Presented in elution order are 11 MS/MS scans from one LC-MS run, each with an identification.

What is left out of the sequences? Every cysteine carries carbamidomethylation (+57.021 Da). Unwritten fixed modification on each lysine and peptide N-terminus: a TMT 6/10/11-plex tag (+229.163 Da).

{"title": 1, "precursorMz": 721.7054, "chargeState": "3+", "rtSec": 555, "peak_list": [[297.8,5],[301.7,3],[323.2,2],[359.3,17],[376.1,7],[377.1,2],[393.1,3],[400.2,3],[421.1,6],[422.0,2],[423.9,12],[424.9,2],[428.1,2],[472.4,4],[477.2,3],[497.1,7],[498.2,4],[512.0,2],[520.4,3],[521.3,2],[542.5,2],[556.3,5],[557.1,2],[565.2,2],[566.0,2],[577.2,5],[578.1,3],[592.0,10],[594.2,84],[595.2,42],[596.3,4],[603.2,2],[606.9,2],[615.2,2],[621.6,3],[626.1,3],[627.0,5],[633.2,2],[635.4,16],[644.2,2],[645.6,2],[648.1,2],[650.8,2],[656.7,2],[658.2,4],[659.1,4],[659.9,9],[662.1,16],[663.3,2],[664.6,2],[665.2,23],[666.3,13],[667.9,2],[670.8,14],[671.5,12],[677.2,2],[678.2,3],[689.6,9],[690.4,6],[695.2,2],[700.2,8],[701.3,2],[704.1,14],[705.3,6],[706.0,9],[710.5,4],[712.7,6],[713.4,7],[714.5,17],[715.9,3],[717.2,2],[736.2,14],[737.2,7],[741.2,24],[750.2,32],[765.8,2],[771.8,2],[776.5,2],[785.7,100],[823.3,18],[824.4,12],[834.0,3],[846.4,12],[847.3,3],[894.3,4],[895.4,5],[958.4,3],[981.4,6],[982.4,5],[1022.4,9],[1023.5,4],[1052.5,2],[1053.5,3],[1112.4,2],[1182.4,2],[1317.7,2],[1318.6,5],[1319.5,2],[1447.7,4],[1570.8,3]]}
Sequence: RSEDEPPAASASAAPPPQR
Confidence in the match: near certain
Elemental formula: C88[13C]4H148N27[15N]O32; Explained intensity: 66%; Bond coverage: 12 of 18; From protein: PRKC apoptosis WT1 regulator protein (PAWR, Q96IZ0); Species: Homo sapiens; Residues the ladder does not order: R1-E3, P6-A8, P17-R19
Fragment annotation: y3 (400.2), y4 (497.1), y5 (594.2), y6 (665.2), y7 (736.2), y8 (823.3), y10 (981.4), y11 (1052.5), y14 (1317.7), b3^2 (301.7), b4 (717.2), b4^2 (359.3), b5 (846.4), b5^2 (423.9), b8^2 (556.3), b9^2 (592.0), b10^2 (635.4), b11^2 (670.8), b12^2 (714.5), b13^2 (750.2), b14^2 (785.7), b15^2 (834.0), y5-NH3 (577.2), b4-NH3 (700.2), b7-H2O (1022.4), b11-H2O^2 or b11-NH3^2 (662.1), b13-NH3^2 or b13-H2O^2 (741.2), y5 isotope (595.2), b4-NH3 isotope (701.3), y7 isotope (737.2), b5 isotope (847.3)

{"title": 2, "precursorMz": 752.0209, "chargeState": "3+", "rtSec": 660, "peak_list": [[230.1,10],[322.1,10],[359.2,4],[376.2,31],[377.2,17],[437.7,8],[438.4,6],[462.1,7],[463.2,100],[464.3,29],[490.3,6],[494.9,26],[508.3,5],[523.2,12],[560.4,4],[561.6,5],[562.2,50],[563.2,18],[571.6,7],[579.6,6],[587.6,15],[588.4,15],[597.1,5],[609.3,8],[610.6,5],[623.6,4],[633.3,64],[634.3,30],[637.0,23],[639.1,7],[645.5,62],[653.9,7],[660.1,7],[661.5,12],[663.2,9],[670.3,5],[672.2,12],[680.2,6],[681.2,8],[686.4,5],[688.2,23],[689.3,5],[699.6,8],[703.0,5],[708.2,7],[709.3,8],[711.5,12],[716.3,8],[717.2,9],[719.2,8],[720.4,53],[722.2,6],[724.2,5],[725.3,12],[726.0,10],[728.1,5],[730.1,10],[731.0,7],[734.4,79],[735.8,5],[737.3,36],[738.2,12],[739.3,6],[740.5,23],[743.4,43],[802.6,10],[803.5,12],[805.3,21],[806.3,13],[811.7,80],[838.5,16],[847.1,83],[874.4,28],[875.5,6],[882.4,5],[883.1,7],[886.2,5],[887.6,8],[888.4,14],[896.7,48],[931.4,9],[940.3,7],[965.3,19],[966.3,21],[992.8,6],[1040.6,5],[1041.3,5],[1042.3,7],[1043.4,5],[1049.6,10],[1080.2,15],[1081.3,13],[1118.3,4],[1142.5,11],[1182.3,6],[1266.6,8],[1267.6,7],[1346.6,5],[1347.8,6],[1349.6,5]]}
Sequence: EYSQHNGEDCGDAVSK
Confidence in the match: near certain
Elemental formula: C87[13C]8H146N24[15N]2O35S; Explained intensity: 53%; Bond coverage: 12 of 15; From protein: Calmodulin-regulated spectrin-associated protein 1 (CAMSAP1, Q5T5Y3); Species: Homo sapiens; Residues the ladder does not order: E1-S3, G11-D12
Fragment annotation: y1 (376.2), y2 (463.2), y3 (562.2), y4 (633.3), y6 (805.3), y7 (965.3), y10 (1266.6), b3 (609.3), b4 (737.3), b5 (874.4), b5^2 (437.7), b6^2 (494.9), b7^2 (523.2), b8^2 (587.6), b9^2 (645.5), b10^2 (725.3), b12^2 (811.7), b13^2 (847.1), b14^2 (896.7), b4-H2O (719.2), b10-H2O^2 (716.3), a4 (709.3), y2 isotope (464.3), y3 isotope (563.2), y4 isotope (634.3), b4 isotope (738.2), y6 isotope (806.3), b5 isotope (875.5), y10 isotope (1267.6)

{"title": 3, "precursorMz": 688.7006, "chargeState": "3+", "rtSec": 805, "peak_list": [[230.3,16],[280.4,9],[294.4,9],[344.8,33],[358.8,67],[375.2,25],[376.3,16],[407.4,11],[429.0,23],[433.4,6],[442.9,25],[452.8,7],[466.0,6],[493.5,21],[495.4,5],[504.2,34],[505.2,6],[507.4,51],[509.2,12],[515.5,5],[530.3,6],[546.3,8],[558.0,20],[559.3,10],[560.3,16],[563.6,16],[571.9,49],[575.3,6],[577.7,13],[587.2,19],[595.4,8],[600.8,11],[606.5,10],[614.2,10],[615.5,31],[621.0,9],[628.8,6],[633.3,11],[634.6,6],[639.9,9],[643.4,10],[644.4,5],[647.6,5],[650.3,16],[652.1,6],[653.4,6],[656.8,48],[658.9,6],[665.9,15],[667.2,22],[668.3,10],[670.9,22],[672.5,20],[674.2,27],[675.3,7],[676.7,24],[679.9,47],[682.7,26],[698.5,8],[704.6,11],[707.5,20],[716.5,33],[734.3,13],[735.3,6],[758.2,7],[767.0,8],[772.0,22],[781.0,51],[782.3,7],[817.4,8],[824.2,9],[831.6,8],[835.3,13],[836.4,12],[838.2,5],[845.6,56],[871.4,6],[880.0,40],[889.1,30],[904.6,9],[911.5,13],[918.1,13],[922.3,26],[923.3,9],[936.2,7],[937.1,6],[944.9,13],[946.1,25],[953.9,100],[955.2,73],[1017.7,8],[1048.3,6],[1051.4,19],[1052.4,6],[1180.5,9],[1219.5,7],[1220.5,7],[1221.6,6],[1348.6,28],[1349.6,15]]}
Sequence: KEPAEESTTEESLR
Confidence in the match: near certain
Elemental formula: C81[13C]8H148N20[15N]2O33; Explained intensity: 48%; Bond coverage: 12 of 13; From protein: Zinc finger FYVE domain-containing protein 9 (ZFYVE9, O95405); Species: Homo sapiens; Residues the ladder does not order: L13-R14
Fragment annotation: y3 (375.2), y4 (504.2), y5 (633.3), y6 (734.3), y7 (835.3), y8 (922.3), y9 (1051.4), y10 (1180.5), y12 (1348.6), b1^2 (294.4), b2^2 (358.8), b3^2 (407.4), b4^2 (442.9), b5^2 (507.4), b6^2 (571.9), b7^2 (615.5), b10^2 (781.0), b11^2 (845.6), b12^2 (889.1), y7-H2O (817.4), y8-H2O^2 (452.8), b2-H2O (698.5), b7-H2O^2 (606.5), b8-H2O^2 (656.8), b9-H2O^2 (707.5), b10-H2O^2 (772.0), b12-H2O^2 (880.0), a1 (559.3), b8^2 or y12-H2O^2 (665.9), b2 or b9^2 (716.5), precursor-H2O^3 (682.7), y4 isotope (505.2), y6 isotope (735.3), y8 isotope (923.3), y9 isotope (1052.4), y12 isotope (1349.6)

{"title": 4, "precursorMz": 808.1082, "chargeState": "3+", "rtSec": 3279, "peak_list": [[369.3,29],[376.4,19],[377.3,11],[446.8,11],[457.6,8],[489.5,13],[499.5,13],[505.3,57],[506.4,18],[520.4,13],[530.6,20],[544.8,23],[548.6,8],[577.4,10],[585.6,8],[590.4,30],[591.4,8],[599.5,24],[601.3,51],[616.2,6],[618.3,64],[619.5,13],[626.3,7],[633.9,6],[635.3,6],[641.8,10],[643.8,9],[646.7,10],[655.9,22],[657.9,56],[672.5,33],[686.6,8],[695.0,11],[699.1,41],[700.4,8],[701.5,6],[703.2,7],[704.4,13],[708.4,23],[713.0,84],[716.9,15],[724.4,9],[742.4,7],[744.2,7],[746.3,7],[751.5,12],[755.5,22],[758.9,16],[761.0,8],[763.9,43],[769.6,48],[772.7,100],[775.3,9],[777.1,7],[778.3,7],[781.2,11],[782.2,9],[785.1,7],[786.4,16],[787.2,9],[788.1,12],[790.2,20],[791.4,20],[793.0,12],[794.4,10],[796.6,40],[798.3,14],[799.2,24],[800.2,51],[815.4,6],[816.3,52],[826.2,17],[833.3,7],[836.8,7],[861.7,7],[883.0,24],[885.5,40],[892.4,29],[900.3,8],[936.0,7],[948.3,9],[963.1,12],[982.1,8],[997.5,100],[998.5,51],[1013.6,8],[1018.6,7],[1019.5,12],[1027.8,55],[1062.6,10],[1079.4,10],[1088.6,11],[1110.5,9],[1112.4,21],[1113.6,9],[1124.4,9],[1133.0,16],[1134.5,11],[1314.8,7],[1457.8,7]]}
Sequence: IRPLNSEGTLNLLNCEPPR
Confidence in the match: near certain
Elemental formula: C101[13C]4H177N30[15N]O32S; Explained intensity: 25%; Bond coverage: 9 of 18; From protein: Serine/threonine-protein kinase MRCK beta (CDC42BPB, Q9Y5S2); Species: Homo sapiens; Residues the ladder does not order: I1-N5, S6-E7, G8-T9, C15-E16, P17-R19
Fragment annotation: y3 (369.3), y7 (885.5), y8 (998.5), y14^2 (800.2), b7^2 (520.4), b9^2 (599.5), b10^2 (655.9), b11^2 (713.0), b12^2 (769.6), b13^2 (826.2), b14^2 (883.0), b16^2 (1027.8), b9-H2O^2 (590.4), b16-H2O^2 (1018.6)

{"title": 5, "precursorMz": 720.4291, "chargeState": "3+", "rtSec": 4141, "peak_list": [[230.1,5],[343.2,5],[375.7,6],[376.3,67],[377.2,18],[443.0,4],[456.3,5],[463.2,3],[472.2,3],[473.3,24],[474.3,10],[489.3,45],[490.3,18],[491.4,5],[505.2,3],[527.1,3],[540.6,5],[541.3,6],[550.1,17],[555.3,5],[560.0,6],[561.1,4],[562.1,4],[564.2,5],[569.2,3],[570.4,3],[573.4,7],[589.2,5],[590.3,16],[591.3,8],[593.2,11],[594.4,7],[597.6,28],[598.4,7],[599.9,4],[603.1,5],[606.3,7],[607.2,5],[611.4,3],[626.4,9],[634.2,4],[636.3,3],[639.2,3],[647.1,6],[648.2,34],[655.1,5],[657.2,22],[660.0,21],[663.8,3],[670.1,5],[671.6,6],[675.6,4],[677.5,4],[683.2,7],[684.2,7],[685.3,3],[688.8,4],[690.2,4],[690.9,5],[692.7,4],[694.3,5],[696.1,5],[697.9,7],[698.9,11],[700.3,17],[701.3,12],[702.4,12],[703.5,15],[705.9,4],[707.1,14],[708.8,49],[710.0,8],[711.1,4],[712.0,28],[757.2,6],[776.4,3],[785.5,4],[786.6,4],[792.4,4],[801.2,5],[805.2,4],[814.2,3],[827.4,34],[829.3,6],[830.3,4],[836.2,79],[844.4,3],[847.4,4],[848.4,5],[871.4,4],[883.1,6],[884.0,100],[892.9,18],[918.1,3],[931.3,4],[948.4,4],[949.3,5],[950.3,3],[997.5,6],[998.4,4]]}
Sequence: VTYPPPLTLTEQTLK
Confidence in the match: near certain
Elemental formula: C95[13C]8H169N19[15N]2O28; Explained intensity: 36%; Bond coverage: 8 of 14; From protein: Cadherin EGF LAG seven-pass G-type receptor 1 (CELSR1, Q9NYQ6); Species: Homo sapiens; Residues the ladder does not order: V1-Y3, P4-L7, E11-Q12
Fragment annotation: y1 (376.3), y2 (489.3), y3 (590.3), y5 (847.4), y6 (948.4), b3 (593.2), b7 (997.5), b8^2 (550.1), b10^2 (657.2), b13^2 (836.2), b14^2 (892.9), y4-H2O (700.3), b9-H2O^2 (597.6), y1 isotope (377.2), y2 isotope (490.3), y3 isotope (591.3), b7 isotope (998.4)

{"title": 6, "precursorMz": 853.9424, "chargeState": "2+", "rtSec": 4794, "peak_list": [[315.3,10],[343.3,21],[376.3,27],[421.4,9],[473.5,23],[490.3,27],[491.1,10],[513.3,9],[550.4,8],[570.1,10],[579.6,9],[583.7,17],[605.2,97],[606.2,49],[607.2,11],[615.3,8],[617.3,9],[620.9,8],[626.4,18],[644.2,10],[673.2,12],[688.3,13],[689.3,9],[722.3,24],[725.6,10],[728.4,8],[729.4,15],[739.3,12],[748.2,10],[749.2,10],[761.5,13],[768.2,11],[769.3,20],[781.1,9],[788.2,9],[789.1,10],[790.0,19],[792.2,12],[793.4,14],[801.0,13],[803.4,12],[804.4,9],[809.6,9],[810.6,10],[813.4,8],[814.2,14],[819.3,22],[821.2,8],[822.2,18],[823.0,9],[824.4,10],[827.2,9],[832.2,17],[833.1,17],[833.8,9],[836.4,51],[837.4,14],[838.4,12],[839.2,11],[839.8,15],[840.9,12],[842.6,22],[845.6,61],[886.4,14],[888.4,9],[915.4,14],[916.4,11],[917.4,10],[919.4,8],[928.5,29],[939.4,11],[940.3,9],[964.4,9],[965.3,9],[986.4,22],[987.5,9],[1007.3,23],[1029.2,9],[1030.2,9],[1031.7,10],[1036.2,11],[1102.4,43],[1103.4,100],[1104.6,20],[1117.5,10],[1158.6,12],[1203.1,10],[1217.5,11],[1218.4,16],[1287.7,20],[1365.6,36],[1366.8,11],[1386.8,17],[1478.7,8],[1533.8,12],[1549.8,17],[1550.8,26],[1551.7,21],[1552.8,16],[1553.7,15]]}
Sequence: LFDYFNQEVFR
Confidence in the match: near certain
Elemental formula: C79[13C]4H116N17[15N]O21; Explained intensity: 20%; Bond coverage: 7 of 10; From protein: Inositol polyphosphate-5-phosphatase A (INPP5A, Q14642); Species: Homo sapiens; Residues the ladder does not order: N6-Q7, V9-R11
Fragment annotation: y3 (421.4), y4 (550.4), y6 (792.2), y7 (939.4), y8 (1102.4), y9 (1217.5), b1 (343.3), b2 (490.3), b3 (605.2), b4 (768.2), b5 (915.4), a1 (315.3), b2 isotope (491.1), b3 isotope (606.2)

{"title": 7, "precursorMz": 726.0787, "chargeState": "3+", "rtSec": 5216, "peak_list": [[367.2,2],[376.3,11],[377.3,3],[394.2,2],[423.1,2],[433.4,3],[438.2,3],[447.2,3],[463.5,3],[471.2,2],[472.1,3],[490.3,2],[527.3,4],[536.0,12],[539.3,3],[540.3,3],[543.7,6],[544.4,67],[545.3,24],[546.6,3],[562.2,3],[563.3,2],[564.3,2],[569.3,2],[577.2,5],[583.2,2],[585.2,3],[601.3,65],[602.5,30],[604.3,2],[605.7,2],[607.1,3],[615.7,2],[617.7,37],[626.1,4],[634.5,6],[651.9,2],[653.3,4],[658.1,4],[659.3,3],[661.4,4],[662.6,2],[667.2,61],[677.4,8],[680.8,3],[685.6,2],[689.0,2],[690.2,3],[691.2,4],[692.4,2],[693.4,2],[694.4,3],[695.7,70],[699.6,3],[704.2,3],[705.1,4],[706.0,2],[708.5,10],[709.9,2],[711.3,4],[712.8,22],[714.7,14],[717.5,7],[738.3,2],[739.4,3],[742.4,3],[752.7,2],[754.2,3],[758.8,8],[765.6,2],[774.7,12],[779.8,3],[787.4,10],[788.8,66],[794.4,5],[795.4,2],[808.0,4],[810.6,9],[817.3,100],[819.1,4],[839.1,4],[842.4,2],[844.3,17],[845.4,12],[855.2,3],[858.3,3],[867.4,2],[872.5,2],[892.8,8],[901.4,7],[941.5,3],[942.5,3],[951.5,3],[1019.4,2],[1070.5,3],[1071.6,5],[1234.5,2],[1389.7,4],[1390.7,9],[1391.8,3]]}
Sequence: SPLPVAFEYVGWGPAK
Confidence in the match: near certain
Elemental formula: C100[13C]8H160N20[15N]2O25; Explained intensity: 65%; Bond coverage: 10 of 15; From protein: Cationic amino acid transporter 2 (SLC7A2, P52569); Species: Homo sapiens; Residues the ladder does not order: S1-A6
Fragment annotation: y1 (376.3), y2 (447.2), y3 (544.4), y4 (601.3), y5 (787.4), y6 (844.3), b6 (794.4), b7 (941.5), b8 (1070.5), b8^2 (536.0), b9^2 (617.7), b10^2 (667.2), b11 (1389.7), b11^2 (695.7), b12^2 (788.8), b13^2 (817.3), y1 isotope (377.3), y3 isotope (545.3), y4 isotope (602.5), b6 isotope (795.4), b7 isotope (942.5)

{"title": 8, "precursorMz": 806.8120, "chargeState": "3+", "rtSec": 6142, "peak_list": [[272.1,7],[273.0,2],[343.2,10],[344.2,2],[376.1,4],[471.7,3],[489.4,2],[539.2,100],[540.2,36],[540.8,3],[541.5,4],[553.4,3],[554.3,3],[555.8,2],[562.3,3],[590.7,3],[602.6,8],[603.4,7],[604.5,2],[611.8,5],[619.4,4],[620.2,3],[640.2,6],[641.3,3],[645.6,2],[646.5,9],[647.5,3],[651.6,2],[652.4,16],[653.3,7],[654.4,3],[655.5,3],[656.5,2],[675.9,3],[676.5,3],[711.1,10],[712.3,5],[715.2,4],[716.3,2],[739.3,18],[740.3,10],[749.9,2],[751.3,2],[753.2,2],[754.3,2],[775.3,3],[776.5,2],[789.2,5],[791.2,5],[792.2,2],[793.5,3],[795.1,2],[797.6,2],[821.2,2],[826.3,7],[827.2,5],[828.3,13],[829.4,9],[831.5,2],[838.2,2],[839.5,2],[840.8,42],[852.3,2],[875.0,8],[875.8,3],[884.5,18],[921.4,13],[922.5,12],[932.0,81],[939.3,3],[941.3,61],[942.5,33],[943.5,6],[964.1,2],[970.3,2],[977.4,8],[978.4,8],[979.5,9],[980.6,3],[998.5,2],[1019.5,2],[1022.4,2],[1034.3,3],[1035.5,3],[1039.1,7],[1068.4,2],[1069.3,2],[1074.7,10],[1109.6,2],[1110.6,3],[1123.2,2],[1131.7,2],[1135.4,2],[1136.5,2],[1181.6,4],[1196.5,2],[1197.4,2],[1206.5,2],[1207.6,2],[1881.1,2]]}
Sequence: TLSALLLPAAGLDDVSLPVAPR
Confidence in the match: near certain
Elemental formula: C107[13C]4H189N26[15N]O32; Explained intensity: 53%; Bond coverage: 10 of 21; From protein: Ras GTPase-activating-like protein IQGAP3 (IQGAP3, Q86VI3); Species: Homo sapiens; Residues the ladder does not order: T1-L5, L7-A9, A10-G11, D13-V15, P18-V19, P21-R22
Fragment annotation: y2 (272.1), y3 (343.2), y5 (539.2), y6 (652.4), y7 (739.3), y10 (1068.4), y11 (1181.6), y13^2 (655.5), b5 (715.2), b6 (828.3), b9 (1109.6), b11^2 (619.4), b12^2 (675.9), b15^2 (840.8), b16^2 (884.5), y13-H2O^2 (646.5), b16-H2O^2 (875.0), b17-H2O^2 (932.0), y20-NH3^2 or y20-H2O^2 (979.5), y5 isotope (540.2), y6 isotope (653.3), b5 isotope (716.3), y7 isotope (740.3)

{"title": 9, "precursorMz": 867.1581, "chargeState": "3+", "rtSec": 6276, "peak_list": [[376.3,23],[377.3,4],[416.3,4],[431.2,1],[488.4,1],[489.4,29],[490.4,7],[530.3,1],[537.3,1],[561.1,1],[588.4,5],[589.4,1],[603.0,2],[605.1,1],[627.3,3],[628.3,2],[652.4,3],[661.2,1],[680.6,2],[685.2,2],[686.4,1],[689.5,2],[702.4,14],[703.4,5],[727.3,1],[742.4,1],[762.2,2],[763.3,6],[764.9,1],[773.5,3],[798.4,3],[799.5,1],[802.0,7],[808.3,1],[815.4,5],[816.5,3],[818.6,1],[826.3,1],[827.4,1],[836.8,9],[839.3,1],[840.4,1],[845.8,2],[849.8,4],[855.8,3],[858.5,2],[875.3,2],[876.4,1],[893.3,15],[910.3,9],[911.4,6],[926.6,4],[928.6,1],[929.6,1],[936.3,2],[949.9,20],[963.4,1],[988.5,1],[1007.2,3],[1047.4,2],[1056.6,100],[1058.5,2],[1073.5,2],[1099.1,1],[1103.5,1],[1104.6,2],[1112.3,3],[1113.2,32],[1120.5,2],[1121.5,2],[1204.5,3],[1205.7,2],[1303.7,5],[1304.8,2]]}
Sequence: WPNPDAPISSTFELINVIK
Confidence in the match: near certain
Elemental formula: C116[13C]8H193N25[15N]2O33; Explained intensity: 44%; Bond coverage: 10 of 18; From protein: Receptor-type tyrosine-protein phosphatase gamma (PTPRG, P23470); Species: Homo sapiens; Residues the ladder does not order: P2-N3, P4-A6, P7-I8, S9-T11, F12-L14
Fragment annotation: y1 (376.3), y2 (489.4), y3 (588.4), y4 (702.4), y5 (815.4), y8 (1204.5), y8^2 (603.0), b1 (416.3), b3 (627.3), b6 (910.3), b8 (1120.5), b15^2 (949.9), y5-NH3 (798.4), b13^2 or y13-H2O^2 (836.8), b6-NH3 or b14^2 (893.3), y1 isotope (377.3), y2 isotope (490.4), y3 isotope (589.4), b3 isotope (628.3), y4 isotope (703.4), y5-NH3 isotope (799.5), y5 isotope (816.5), b6 isotope (911.4), b8 isotope (1121.5), y8 isotope (1205.7)

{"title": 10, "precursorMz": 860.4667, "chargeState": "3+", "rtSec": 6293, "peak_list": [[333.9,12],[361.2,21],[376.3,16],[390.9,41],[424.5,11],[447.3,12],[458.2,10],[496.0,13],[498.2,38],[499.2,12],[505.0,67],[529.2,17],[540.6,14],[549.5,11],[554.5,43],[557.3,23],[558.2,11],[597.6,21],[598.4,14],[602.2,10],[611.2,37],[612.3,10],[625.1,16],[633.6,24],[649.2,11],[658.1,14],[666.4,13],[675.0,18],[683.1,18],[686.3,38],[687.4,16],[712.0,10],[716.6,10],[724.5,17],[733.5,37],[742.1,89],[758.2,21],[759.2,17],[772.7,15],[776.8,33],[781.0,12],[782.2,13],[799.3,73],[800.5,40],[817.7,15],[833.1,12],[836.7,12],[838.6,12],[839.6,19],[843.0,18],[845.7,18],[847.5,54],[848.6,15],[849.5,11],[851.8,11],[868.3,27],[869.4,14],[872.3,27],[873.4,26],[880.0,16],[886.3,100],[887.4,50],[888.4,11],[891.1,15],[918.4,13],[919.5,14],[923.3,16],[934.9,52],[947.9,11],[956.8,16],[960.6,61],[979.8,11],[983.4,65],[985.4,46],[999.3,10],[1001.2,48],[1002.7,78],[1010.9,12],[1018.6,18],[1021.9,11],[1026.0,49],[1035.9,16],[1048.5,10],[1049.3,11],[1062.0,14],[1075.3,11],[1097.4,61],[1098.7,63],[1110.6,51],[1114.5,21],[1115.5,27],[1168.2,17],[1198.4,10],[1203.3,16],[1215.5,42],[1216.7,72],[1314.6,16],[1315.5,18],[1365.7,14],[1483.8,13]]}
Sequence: DLVEISPNPAVTLENFLHWR
Confidence in the match: near certain
Elemental formula: C116[13C]4H184N29[15N]O33; Explained intensity: 44%; Bond coverage: 17 of 19; From protein: Disintegrin and metalloproteinase domain-containing protein 15 (ADAM15, Q13444); Species: Homo sapiens; Residues the ladder does not order: D1-L2, P9-A10
Fragment annotation: y3 (498.2), y4 (611.2), y5 (758.2), y6 (872.3), y7 (1001.2), y8 (1114.5), y9 (1215.5), y10 (1314.6), y12^2 (742.1), y14^2 (847.5), y16^2 (947.9), b2 (458.2), b3 (557.3), b4 (686.3), b5 (799.3), b6 (886.3), b7 (983.4), b8 (1097.4), b10^2 (633.6), b12^2 (733.5), b16^2 (985.4), b18^2 (1110.6), b19^2 (1203.3), y9-NH3 (1198.4), b6-H2O (868.3), a3 (529.2), y3 isotope (499.2), b3 isotope (558.2), y4 isotope (612.3), b4 isotope (687.4), b6-H2O isotope (869.4), b6 isotope (887.4)

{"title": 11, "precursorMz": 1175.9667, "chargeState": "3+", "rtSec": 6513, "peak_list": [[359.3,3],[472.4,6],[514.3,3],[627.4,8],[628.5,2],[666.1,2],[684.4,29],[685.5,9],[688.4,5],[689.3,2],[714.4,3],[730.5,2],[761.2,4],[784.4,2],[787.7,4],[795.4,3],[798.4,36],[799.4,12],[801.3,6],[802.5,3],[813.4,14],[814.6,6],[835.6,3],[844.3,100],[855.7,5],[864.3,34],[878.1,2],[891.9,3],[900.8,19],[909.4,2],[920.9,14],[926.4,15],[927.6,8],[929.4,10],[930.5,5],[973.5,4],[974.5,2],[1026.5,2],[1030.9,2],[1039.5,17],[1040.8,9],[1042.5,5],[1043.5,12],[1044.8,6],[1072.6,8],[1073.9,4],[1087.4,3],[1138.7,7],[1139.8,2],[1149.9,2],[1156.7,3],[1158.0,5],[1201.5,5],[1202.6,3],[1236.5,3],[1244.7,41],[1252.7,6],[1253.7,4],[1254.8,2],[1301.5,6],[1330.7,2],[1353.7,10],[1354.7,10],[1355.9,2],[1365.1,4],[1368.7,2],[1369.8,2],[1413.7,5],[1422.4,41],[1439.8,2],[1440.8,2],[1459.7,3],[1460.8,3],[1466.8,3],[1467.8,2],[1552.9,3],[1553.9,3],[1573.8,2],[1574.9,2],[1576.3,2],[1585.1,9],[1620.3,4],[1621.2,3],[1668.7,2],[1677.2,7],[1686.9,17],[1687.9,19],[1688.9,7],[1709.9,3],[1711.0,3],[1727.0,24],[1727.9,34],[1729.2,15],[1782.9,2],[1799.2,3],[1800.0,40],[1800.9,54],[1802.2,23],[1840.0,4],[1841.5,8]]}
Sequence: GQVLSVCVEEENIIPYITNVLQNPDLALR
Confidence in the match: near certain
Elemental formula: C153[13C]4H258N39[15N]O49S; Explained intensity: 52%; Bond coverage: 22 of 28; From protein: Clathrin heavy chain 1 (CLTC, Q00610); Species: Homo sapiens; Residues the ladder does not order: G1-V3, P15-Y16, P24-D25, A27-R29
Fragment annotation: y3 (359.3), y4 (472.4), y6 (684.4), y7 (798.4), y8 (926.4), y9 (1039.5), y10 (1138.7), y11 (1252.7), y12 (1353.7), y13 (1466.8), y15 (1727.0), y15^2 (864.3), y16 (1840.0), y16^2 (920.9), b3 (514.3), b4 (627.4), b5 (714.4), b6 (813.4), b7 (973.5), b8 (1072.6), b9 (1201.5), b10 (1330.7), b11 (1459.7), b12 (1573.8), b13 (1686.9), b14 (1800.0), b14^2 (900.8), y15-NH3 (1709.9), b6-H2O (795.4), b4 isotope (628.5), y6 isotope (685.5), y7 isotope (799.4), b6 isotope (814.6), y8 isotope (927.6), b7 isotope (974.5), y10 isotope (1139.8), b9 isotope (1202.6), y11 isotope (1253.7), y12 isotope (1354.7), b11 isotope (1460.8), y13 isotope (1467.8), b12 isotope (1574.9), b13 isotope (1687.9), y15-NH3 isotope (1711.0), b14 isotope (1800.9)

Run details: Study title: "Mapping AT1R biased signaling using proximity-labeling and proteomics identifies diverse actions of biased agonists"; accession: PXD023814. The sample comes from Homo sapiens. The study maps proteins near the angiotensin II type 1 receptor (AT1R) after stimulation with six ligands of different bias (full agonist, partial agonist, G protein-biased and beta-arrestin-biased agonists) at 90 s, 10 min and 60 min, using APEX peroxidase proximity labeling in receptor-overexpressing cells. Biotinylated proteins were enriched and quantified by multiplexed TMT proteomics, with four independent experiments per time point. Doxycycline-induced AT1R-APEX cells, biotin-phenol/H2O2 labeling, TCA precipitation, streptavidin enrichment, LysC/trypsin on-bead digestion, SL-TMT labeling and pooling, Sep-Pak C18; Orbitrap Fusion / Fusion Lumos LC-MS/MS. Recorded for this sample: material: cells (streptavidin-enriched proximity-labeled proteins); genotype: doxycycline-inducible AT1R-APEX overexpression; extract: biotin-streptavidin enrichment; method: TMT multiplexed labeling, Orbitrap. Proteins were proteolysed with trypsin. Tandem mass spectra were obtained by CID. Fragment m/z values are accurate only to about 0.5.